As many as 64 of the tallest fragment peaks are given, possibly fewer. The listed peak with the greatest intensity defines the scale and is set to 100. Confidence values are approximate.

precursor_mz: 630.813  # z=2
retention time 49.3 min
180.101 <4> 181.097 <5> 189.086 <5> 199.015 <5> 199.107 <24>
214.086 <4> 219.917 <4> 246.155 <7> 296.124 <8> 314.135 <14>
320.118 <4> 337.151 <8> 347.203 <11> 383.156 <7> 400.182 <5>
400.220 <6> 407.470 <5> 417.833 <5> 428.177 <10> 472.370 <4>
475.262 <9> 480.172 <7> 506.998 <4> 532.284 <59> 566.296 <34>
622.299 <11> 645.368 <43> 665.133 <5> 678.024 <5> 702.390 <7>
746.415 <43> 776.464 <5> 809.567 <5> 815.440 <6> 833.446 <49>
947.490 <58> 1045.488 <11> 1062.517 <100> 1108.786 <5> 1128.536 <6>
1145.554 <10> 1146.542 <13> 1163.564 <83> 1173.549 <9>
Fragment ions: 246.16: y(2) +AR, 347.20: y(3) +T, 475.26: y(4) +Q, 532.28: y(5) +G, 645.37: y(6) +L, 746.42: y(7) +T, 833.45: y(8) +S, 947.49: y(9) +N, 1062.52: y(10) +D, 1163.56: y(11) +T, 199.11: b(2) +PT, 314.14: b(3) +D, 428.18: b(4) +N, 815.44: y(8)-H2O, 1045.49: y(10)-NH3, 1145.55: y(11)-H2O, 1146.54: y(11)-NH3, 181.10: b(2)-H2O, 296.12: b(3)-H2O, 400.18: a(4), 622.30: prec-NH3++, 189.09: int ST, 400.22: int TLGQ
Possible peptides:
#1 PTDNSTLGQTAR	99%
Formula: C50H85N17O21
Cleavages seen: 10 of 11
From protein: Glutamate synthase [NADPH] large chain (gltB, Q8KFC6)
Organism: Chlorobaculum tepidum
Precursor neutral mass: 1259.611 Da
Peptide ends: one end was not made by the enzyme

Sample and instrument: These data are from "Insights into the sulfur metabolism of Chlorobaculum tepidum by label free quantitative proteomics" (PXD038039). Sample species: Chlorobaculum tepidum TLS. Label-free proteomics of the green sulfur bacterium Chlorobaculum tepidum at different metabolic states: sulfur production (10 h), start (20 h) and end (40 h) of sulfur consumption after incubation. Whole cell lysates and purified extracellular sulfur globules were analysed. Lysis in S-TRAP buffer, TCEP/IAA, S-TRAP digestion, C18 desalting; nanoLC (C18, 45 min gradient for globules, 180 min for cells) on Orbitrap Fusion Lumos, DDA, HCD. Recorded for this sample: material: whole cell lysate; time: 40 hours post incubation. The enzyme used for digestion was trypsin. Method used for fragmentation: HCD.